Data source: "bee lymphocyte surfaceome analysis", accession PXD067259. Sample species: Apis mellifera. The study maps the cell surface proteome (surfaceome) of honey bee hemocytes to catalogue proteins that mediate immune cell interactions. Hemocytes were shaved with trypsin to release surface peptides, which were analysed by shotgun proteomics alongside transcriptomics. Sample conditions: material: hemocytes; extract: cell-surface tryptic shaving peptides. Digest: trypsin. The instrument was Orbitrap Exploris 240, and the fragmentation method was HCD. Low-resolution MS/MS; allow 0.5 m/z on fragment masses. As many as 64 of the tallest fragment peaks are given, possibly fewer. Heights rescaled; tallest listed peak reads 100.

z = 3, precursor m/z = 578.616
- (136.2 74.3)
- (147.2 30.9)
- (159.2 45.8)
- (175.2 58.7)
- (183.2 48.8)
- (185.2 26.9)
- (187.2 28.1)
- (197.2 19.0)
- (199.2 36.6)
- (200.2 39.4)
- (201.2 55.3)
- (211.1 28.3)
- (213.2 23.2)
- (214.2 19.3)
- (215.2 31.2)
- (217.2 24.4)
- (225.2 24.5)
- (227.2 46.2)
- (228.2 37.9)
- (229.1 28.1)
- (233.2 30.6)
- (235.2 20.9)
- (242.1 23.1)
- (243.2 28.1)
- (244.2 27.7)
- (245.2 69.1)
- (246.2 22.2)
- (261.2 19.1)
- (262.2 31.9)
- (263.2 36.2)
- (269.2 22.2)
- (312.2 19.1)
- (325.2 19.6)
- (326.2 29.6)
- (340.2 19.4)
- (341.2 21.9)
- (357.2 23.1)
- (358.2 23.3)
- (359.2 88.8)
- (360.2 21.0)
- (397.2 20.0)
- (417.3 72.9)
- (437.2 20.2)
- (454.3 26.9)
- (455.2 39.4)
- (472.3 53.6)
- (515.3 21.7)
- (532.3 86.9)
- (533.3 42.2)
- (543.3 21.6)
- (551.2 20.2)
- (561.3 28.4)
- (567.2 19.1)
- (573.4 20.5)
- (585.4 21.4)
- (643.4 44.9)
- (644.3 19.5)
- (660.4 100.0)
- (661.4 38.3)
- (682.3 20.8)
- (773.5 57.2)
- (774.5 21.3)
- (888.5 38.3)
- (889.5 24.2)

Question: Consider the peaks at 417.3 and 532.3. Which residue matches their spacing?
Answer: The gap amounts to 115.0; the matching residue is aspartate (D) at residue mass 115.0.

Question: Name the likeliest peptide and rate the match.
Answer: QVDELNFDIQDLER 99%

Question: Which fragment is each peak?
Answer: 175.2 (y1), 417.3 (y3), 532.3 (y4), 660.4 (y5), 773.5 (y6), 888.5 (y7), 472.3 (b4), 585.4 (b5), 515.3 (y4-NH3), 211.1 (b2-NH3), 325.2 (b3-H2O), 326.2 (b3-NH3), 454.3 (b4-H2O), 455.2 (b4-NH3), 682.3 (b6-NH3), 200.2 (a2), 661.4 (y5 13C), 774.5 (y6 13C), 889.5 (y7 13C)